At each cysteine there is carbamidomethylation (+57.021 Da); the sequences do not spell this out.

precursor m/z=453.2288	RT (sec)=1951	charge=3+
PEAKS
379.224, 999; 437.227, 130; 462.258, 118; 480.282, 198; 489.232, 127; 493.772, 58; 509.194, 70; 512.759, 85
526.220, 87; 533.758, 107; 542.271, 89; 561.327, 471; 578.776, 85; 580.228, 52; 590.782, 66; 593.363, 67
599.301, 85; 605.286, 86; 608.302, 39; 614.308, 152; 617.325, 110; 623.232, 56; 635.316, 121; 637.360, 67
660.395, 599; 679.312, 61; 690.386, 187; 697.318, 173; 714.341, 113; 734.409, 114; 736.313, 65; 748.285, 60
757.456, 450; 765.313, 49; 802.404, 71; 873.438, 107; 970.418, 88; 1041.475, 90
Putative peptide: not identified
Neutral mass: 1356.665 Da

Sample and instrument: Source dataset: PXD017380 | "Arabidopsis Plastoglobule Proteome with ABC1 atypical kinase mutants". The sample is from Arabidopsis thaliana. Recorded for this sample: strain: Col-0; time: 2.5 weeks growth; medium: soil, 16 hour photoperiod. The protease used was trypsin. Acquired on Q Exactive.